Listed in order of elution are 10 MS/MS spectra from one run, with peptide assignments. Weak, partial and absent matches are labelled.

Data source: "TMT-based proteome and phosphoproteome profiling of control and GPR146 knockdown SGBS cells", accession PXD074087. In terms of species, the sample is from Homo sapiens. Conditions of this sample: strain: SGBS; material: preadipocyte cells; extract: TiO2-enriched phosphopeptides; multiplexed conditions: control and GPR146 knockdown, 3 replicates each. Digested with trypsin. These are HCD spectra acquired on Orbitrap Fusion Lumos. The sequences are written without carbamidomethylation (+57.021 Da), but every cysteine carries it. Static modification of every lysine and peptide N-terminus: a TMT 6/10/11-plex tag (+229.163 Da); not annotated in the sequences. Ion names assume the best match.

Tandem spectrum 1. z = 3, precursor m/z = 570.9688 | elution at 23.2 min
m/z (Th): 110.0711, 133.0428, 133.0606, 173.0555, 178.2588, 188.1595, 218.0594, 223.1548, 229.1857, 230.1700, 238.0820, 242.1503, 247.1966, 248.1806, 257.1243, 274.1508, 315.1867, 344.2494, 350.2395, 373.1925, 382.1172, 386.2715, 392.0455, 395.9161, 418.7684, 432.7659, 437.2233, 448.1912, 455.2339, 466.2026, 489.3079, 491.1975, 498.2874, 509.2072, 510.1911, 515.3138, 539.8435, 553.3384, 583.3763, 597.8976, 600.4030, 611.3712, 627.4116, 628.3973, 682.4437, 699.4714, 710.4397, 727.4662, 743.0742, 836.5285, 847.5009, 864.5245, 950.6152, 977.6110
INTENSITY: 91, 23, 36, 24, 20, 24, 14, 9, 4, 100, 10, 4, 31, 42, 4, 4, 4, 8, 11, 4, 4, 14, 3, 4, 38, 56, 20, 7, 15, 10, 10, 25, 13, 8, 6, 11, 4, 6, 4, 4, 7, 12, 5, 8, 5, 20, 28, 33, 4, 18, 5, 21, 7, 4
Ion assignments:
  110.0711 H immonium
  133.0428 C(cam) immonium
  133.0606 y(1)
  173.0555 y(2)-NH3
  218.0594 int CG
  230.1700 tag ion
  242.1503 int IQ
  257.1243 int QAG
  386.2715 b(1)
  432.7659 b(5)^2
  489.3079 b(6)^2
  498.2874 b(2)-NH3
  515.3138 b(2)
  553.3384 b(7)^2
  600.4030 a(3)
  611.3712 b(3)-NH3
  628.3973 b(3)
  699.4714 a(4)
  710.4397 b(4)-NH3
  727.4662 b(4)
  836.5285 a(5)
  847.5009 b(5)-NH3
  864.5245 b(5)
  977.6110 b(6)
Candidates:
1) REIVHIQAGQCGN - 50%
2) REIVHLQAGQCGN - 50%

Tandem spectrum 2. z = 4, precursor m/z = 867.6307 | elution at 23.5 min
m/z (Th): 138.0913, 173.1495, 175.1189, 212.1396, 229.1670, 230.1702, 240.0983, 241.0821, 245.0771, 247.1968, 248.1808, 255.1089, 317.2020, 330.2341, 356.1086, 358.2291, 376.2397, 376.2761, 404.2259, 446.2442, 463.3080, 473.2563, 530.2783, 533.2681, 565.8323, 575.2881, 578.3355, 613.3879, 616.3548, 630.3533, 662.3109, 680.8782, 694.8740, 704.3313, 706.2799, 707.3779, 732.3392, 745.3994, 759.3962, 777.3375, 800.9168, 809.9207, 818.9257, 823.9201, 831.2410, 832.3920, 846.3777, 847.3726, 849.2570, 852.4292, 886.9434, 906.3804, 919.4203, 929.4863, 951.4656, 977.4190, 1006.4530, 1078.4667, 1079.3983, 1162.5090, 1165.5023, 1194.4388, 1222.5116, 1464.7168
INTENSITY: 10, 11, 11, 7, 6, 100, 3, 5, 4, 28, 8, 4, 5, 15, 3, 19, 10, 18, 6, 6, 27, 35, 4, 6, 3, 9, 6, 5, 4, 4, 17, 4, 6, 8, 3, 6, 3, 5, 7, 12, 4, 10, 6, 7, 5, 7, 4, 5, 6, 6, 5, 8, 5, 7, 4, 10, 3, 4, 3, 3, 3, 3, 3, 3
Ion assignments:
  175.1189 y(1)
  230.1702 tag ion
  404.2259 y(3)
  533.2681 y(4)
  565.8323 b(5)^2
  630.3533 b(6)^2
  662.3109 y(5)
  694.8740 b(7)^2
  759.3962 b(8)^2
  777.3375 y(6)
  823.9201 b(9)^2
  852.4292 b(10)^2
  886.9434 b(11)-H3PO4^2
  906.3804 y(7)
  977.4190 y(8)
  1078.4667 y(9)
  1165.5023 y(10)
  1222.5116 y(11)
Candidates:
1) KREEEEEEEGS[+79.9663]IM[+15.9949]N[+0.9840]GSTAEDEEQTR - 85%
2) KREEEEEEEGS[+79.9663]IM[+15.9949]NGSTAEDEEQTR with an M+1 precursor - 5%

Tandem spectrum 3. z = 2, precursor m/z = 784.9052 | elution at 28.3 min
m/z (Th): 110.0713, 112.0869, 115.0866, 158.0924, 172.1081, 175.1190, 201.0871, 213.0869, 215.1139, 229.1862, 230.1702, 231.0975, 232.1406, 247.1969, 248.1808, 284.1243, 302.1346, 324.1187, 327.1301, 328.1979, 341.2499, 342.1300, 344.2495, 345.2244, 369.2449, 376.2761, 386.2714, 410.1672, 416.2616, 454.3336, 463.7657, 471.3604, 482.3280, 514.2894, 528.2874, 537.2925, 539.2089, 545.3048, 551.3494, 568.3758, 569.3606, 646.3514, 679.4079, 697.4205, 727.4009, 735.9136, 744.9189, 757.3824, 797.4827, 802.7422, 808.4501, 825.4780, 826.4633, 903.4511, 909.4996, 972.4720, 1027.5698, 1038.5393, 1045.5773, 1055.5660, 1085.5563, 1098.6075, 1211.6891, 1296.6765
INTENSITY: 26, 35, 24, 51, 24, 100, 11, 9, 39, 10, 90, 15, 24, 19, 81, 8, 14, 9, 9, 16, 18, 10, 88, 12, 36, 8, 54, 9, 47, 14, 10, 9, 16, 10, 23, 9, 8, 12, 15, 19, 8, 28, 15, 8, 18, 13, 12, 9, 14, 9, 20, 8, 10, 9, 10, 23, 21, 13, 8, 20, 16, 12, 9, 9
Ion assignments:
  112.0869 R-NH3 immonium
  158.0924 y(1)-NH3
  175.1190 y(1)
  201.0871 int EA
  213.0869 int ET-H2O
  215.1139 y(2)-NH3
  230.1702 tag ion
  231.0975 int ET
  232.1406 y(2)
  284.1243 int TEA-H2O
  302.1346 int TEA
  328.1979 y(3)-NH3
  345.2244 y(3)
  386.2714 b(1)
  416.2616 y(4)
  463.7657 b(6)-H3PO4^2
  471.3604 a(2)
  482.3280 b(2)-NH3
  545.3048 y(5)
  568.3758 b(3)-H3PO4
  646.3514 y(6)
  735.9136 precursor-H3PO4^2
  757.3824 y(7)-H2O
  825.4780 b(5)-H3PO4
  903.4511 y(8)
  972.4720 y(9)-H3PO4
  1055.5660 b(7)-H3PO4
  1085.5563 y(10)-H3PO4
Candidates:
1) RLS[+79.9663]QETEALGR - 60%
2) RLSQET[+79.9663]EALGR - 35%

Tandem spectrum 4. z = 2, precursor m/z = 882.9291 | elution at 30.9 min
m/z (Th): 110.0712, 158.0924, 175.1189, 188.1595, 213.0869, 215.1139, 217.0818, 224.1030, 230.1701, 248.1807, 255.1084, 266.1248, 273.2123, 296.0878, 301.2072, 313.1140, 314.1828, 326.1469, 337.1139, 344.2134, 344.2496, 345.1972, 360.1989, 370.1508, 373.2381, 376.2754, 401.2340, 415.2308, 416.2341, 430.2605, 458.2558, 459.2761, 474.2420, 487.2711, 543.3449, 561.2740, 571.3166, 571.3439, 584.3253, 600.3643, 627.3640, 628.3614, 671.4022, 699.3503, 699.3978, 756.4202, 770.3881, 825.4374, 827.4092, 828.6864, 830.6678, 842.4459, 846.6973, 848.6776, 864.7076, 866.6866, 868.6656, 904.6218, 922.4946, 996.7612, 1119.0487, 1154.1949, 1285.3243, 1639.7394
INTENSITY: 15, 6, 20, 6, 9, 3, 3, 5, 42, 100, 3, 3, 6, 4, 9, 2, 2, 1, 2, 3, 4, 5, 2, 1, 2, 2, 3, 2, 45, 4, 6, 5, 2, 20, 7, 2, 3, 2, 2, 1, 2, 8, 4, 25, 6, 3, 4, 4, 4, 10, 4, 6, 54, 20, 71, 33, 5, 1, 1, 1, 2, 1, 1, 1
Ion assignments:
  158.0924 y(1)-NH3
  175.1189 y(1)
  215.1139 y(2)-NH3
  230.1701 tag ion
  344.2134 b(2)
  360.1989 y(3)
  373.2381 a(3)
  401.2340 b(3)
  430.2605 a(4)
  458.2558 b(4)
  474.2420 y(5)
  543.3449 a(5)
  561.2740 y(6)
  571.3439 b(5)
  600.3643 a(6)
  628.3614 b(6)
  671.4022 a(7)
  699.3978 b(7)
  756.4202 b(8)
  825.4374 b(9)-H3PO4
  842.4459 y(9)
  922.4946 b(10)-H3PO4
Candidates:
1) GGGGLGAGS[+79.9663]PALSGGQGR - 90%

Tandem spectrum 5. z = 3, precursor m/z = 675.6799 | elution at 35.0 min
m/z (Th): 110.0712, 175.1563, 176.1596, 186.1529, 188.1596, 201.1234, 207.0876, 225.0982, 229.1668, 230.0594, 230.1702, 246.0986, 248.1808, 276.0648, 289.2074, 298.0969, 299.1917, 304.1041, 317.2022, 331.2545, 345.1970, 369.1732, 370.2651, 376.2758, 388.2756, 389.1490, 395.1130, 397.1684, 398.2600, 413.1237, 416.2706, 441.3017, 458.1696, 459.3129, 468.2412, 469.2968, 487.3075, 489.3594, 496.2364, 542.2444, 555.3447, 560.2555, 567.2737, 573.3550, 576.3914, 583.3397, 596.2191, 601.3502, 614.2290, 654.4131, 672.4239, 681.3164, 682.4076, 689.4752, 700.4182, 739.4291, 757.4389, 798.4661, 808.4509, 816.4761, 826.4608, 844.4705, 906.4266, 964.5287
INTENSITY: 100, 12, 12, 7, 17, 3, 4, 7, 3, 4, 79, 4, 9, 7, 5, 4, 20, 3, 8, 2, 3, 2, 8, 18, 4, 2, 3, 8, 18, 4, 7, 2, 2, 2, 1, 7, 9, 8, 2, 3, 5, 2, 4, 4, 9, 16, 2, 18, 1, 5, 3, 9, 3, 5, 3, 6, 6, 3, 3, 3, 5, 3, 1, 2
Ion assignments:
  110.0712 H immonium
  201.1234 int LS
  207.0876 int SH-H2O
  225.0982 int SH
  230.1702 tag ion
  276.0648 int CD
  298.0969 int HC
  369.1732 a(1)
  376.2758 y(1)
  389.1490 int CDL
  397.1684 b(1)
  398.2600 b(2)-H3PO4
  413.1237 int HCD
  468.2412 a(2)
  469.2968 b(3)-H3PO4
  489.3594 y(2)
  496.2364 b(2)
  567.2737 b(3)
  576.3914 y(3)
  583.3397 b(4)-H3PO4
  681.3164 b(4)
  682.4076 b(5)-H3PO4
  689.4752 y(4)
  739.4291 b(6)-H3PO4
  826.4608 b(7)-H3PO4
  906.4266 b(7)-H2O
  964.5287 y(6)
Candidates:
1) S[+79.9663]VANVGSHCDLSLK - 98%

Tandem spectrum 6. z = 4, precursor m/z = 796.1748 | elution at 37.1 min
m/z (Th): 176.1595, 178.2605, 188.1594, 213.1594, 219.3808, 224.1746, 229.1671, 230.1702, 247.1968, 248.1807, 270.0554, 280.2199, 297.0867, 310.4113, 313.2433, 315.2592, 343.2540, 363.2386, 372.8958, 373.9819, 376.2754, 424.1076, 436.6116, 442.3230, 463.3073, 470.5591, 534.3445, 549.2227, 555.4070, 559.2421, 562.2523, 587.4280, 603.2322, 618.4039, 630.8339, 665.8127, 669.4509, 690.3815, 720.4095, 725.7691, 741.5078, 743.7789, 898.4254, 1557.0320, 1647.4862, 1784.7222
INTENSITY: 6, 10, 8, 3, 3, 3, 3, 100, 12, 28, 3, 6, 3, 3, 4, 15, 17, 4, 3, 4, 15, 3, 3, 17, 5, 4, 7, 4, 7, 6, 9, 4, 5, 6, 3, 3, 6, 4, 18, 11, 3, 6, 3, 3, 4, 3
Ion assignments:
  230.1702 tag ion
  315.2592 a(1)
  343.2540 b(1)
  376.2754 y(1)
  442.3230 b(2)
  463.3073 y(2)
  534.3445 y(3)
  555.4070 b(3)
  669.4509 b(4)
  720.4095 y(5)
Candidates:
1) LVINS[+79.9663]GNGAVEDRKPSGLN[+0.9840]GEASK with an M+1 precursor - 60%
2) LVINS[+79.9663]GN[+0.9840]GAVEDRKPSGLNGEASK with an M+1 precursor - 25%

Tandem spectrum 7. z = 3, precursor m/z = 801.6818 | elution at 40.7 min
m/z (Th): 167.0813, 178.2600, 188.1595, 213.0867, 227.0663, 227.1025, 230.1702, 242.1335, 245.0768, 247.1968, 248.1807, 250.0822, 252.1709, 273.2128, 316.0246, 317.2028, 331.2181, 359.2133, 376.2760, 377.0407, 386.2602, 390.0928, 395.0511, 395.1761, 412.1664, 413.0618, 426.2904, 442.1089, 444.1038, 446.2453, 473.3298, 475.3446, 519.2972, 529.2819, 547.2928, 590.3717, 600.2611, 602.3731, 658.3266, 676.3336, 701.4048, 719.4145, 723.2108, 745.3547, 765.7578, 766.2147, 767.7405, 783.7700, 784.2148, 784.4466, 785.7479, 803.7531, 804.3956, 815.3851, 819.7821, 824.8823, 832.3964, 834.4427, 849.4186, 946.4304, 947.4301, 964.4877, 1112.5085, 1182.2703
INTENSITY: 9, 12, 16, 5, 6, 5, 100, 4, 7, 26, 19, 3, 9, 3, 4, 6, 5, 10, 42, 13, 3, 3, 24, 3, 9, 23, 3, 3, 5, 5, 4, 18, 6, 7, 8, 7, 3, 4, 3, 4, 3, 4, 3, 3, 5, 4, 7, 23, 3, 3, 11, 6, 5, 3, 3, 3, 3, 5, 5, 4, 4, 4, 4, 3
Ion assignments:
  230.1702 tag ion
  331.2181 a(1)
  359.2133 b(1)
  376.2760 y(1)
  446.2453 b(2)
  475.3446 y(2)
  519.2972 a(3)
  529.2819 b(3)-H2O
  547.2928 b(3)
  590.3717 y(3)
  658.3266 b(4)-H2O
  676.3336 b(4)
  701.4048 y(4)-H2O
  719.4145 y(4)
  745.3547 b(5)-H3PO4
  832.3964 b(6)-H3PO4
  834.4427 y(5)
  946.4304 b(7)-H3PO4
  947.4301 b(7)-H3PO4 M+1
Candidates:
1) ESTES[+79.9663]SNTT[+79.9663]IEDEDVK with an M+1 precursor - 35%
2) ESTES[+79.9663]SNT[+79.9663]TIEDEDVK with an M+1 precursor - 25%
3) ESTESS[+79.9663]NTT[+79.9663]IEDEDVK with an M+1 precursor - 15%
4) ESTESS[+79.9663]NT[+79.9663]TIEDEDVK with an M+1 precursor - 10%

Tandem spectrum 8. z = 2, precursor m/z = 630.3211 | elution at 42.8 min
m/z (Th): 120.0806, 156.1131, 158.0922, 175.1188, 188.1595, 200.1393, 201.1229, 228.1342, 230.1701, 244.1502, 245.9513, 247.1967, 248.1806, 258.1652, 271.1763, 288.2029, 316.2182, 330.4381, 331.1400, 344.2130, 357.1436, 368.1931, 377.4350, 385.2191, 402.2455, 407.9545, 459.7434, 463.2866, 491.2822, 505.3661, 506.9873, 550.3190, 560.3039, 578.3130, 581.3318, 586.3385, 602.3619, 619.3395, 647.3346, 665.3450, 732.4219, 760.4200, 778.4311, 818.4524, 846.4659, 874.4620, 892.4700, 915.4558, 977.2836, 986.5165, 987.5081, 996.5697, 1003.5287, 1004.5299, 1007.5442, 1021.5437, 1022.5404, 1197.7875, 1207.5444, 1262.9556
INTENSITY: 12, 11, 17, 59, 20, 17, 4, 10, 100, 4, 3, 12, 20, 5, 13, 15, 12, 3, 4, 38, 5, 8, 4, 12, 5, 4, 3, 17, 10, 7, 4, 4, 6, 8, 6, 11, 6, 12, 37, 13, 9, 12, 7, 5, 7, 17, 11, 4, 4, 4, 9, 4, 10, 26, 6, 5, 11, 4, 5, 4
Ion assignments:
  120.0806 F immonium
  158.0922 y(1)-NH3
  175.1188 y(1)
  200.1393 int LN-CO
  228.1342 int LN
  230.1701 tag ion
  258.1652 y(4)^2
  271.1763 y(2)-NH3
  288.2029 y(2)
  316.2182 a(1)
  344.2130 b(1)
  385.2191 y(3)-NH3
  402.2455 y(3)
  463.2866 a(2)
  491.2822 b(2)
  550.3190 a(3)
  560.3039 b(3)-H2O
  578.3130 b(3)
  581.3318 precursor-H3PO4^2
  647.3346 b(4)-H3PO4
  760.4200 b(5)-H3PO4
  818.4524 y(7)-H3PO4
  874.4620 b(6)-H3PO4
Candidates:
1) NFSS[+79.9663]LNLR - 50%
2) NFS[+79.9663]SLNLR - 45%

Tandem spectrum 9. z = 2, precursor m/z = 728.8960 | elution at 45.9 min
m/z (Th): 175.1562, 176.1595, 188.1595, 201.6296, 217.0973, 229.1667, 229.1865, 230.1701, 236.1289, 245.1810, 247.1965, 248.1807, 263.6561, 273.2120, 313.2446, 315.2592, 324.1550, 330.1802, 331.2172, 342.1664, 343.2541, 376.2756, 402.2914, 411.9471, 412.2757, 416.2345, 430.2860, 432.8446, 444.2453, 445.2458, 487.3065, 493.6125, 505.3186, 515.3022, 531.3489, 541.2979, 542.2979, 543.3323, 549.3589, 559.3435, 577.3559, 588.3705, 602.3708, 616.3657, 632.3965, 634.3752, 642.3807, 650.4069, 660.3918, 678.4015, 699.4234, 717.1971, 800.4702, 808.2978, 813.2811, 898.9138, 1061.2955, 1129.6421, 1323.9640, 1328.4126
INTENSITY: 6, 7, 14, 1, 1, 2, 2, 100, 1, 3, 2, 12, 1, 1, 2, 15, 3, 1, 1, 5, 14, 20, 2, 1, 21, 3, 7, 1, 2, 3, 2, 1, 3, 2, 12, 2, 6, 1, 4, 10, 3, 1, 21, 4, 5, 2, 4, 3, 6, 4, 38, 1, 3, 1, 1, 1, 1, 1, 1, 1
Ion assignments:
  230.1701 tag ion
  315.2592 a(1)
  324.1550 int PPE
  343.2541 b(1)
  376.2756 y(1)
  402.2914 a(2)
  412.2757 b(2)-H2O
  430.2860 b(2)
  487.3065 y(2)-H2O
  505.3186 y(2)
  549.3589 a(3)
  559.3435 b(3)-H2O
  577.3559 b(3)
  602.3708 y(3)
  660.3918 b(4)-H3PO4
  699.4234 y(4)
Candidates:
1) LSFT[+79.9663]PPEK - 85%
2) LS[+79.9663]FTPPEK - 15%

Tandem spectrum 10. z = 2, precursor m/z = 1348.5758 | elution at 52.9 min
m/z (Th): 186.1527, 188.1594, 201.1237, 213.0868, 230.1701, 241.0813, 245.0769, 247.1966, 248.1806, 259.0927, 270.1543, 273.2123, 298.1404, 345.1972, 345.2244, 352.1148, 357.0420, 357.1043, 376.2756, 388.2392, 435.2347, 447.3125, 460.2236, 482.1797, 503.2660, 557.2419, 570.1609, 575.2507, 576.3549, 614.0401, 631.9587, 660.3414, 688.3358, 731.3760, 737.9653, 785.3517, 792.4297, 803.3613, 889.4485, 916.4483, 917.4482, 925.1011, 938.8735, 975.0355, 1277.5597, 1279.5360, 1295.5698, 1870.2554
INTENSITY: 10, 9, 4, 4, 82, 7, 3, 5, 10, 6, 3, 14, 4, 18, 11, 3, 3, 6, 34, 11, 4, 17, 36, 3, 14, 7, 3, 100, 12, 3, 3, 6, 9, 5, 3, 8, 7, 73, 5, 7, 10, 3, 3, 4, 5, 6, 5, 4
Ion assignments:
  230.1701 tag ion
  241.0813 int EE-H2O
  245.0769 int DE
  259.0927 int EE
  345.1972 b(1)
  376.2756 y(1)
  447.3125 y(2)
  460.2236 b(2)
  557.2419 b(3)-H2O
  575.2507 b(3)
  576.3549 y(3)
  660.3414 a(4)
  688.3358 b(4)
  785.3517 b(5)-H2O
  792.4297 y(5)
  803.3613 b(5)
  916.4483 b(6)
  938.8735 y(14)-NH3^2
  1277.5597 y(9)-NH3
Candidates:
1) DDDIDLFGS[+79.9663]DDEEESEEAK - 98%